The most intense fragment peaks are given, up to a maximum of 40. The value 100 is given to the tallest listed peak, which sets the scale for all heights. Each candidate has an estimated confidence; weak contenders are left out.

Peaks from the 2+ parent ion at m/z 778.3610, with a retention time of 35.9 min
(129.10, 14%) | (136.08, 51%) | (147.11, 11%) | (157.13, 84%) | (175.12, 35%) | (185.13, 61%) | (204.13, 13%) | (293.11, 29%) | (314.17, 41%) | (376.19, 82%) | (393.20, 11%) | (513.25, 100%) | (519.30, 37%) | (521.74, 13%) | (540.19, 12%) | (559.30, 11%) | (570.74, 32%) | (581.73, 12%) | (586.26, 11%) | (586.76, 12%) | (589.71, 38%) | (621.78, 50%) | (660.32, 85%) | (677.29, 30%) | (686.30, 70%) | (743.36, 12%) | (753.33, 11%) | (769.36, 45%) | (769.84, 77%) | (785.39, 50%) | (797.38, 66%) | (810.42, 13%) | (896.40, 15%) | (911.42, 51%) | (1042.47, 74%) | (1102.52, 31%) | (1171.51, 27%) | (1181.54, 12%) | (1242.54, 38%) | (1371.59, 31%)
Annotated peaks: 513.25 (y4), 660.32 (y5), 157.13 (a2), 376.19 (y3), 769.84 (parent-NH3++), 1042.47 (y8), 686.30 (y11++), 797.38 (y6), 185.13 (b2), 911.42 (y7), 621.78 (y10++), 769.36 (parent-H2O++), 314.17 (b3), 1242.54 (y10), 175.12 (y1), 1371.59 (y11), 677.29 (y11-H2O++), 1171.51 (y9), 896.40 (b8), 521.74 (y8++), 586.76 (y9++ isotope), 586.26 (y9++)
Proposed peptide: ALQ(+0.98)AEMNHFHSNR (confident)
PTMs: deamidation on Q3
Chemical formula: C65H98N22O21S
Calculated mass: 1554.6998 Da
Error: +4.9 ppm
Bond coverage: 10 of 12
Protein's organism: Homo sapiens
Order taken from the database: A1-L2, S11-N12

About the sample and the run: Derived from Homo sapiens. Precursor fragmentation: HCD.